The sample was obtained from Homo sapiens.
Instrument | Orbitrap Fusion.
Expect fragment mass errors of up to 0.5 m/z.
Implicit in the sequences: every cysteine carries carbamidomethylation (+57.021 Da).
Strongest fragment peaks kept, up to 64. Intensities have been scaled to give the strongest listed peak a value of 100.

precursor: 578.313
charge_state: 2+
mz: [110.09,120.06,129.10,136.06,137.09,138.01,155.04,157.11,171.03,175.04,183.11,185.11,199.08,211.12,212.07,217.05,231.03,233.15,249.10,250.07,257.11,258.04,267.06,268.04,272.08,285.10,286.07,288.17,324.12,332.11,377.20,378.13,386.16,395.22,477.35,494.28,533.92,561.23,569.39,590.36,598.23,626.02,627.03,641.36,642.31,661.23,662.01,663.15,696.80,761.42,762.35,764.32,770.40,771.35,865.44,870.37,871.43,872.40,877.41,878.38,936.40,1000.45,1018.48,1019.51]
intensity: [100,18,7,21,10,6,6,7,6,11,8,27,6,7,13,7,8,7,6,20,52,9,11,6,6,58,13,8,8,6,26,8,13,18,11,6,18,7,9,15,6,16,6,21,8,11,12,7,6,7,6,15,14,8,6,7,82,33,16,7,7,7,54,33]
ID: HFTEFVPLR[Label:13C(6)15N(4)]
Estimated confidence: 0.99
Monoisotopic mass: 1154.6112 Da
Explained intensity: 52%
Protein: V-type proton ATPase catalytic subunit A (ATP6V1A, P38606)
Stretches of unproven order: P7-L8
Peak assignments: F immonium at 120.06, y1 at 185.11, a2 at 257.11, b2-H2O at 267.06, b2 at 285.10, y3-H2O at 377.20, y3-H2O 13C at 378.13, b3 at 386.16, y3 at 395.22, y4-NH3 or b8-H2O(2+) at 477.35, y4 at 494.28, precursor-H2O(2+) at 569.39, y5 at 641.36, y5 13C at 642.31, b6 at 761.42, y6 at 770.40, y6 13C at 771.35, y7 at 871.43, y7 13C at 872.40, y8-H2O at 1000.45, y8 at 1018.48, y8 13C at 1019.51